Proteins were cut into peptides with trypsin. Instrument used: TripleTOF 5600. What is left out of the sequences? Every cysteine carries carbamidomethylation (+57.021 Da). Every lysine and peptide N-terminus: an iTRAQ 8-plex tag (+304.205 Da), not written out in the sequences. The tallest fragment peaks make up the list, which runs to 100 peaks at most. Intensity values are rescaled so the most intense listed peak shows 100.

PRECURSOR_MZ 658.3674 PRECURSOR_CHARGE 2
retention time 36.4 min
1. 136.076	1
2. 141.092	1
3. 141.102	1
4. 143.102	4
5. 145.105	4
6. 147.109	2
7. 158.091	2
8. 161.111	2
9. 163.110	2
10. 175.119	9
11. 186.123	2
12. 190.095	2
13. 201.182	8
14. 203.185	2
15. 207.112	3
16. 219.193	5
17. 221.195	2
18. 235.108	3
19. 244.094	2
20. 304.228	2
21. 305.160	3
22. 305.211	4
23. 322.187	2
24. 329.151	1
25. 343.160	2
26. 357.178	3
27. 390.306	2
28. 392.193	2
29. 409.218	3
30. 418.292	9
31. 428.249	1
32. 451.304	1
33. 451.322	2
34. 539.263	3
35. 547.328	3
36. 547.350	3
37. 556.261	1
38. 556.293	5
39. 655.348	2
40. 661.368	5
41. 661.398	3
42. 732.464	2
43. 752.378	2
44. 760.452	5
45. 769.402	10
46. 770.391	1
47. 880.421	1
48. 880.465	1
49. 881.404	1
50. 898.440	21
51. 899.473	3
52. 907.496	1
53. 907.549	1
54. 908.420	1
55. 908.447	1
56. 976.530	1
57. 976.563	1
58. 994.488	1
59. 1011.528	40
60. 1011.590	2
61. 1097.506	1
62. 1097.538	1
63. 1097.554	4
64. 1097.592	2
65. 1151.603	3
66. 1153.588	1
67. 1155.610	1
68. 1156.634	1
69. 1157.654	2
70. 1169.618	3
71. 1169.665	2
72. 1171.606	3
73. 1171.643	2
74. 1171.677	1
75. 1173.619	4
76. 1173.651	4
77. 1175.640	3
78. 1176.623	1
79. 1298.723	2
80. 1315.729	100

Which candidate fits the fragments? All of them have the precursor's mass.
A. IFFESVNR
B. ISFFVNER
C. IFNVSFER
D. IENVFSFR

IENVFSFR, labeled D.

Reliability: 0.99
Fragment matches: y1 +R 175.119 | y2 +F 322.187 | y3 +S 409.218 | y4 +F 556.293 | y5 +V 655.348 | y6 +N 769.402 | y7 +E 898.440 | b1 +I 418.292 | b2 +E 547.350 | b4 +NV 760.452 | y1-NH3 158.091 | y2-NH3 305.160 | y3-NH3 392.193 | y4-NH3 539.263 | y6-NH3 752.378 | y7-H2O 880.421 | y7-NH3 881.404 | b6-H2O 976.530 | a1 390.306 | prec 1315.729 | internal-ENV 343.160 | tag ion 305.211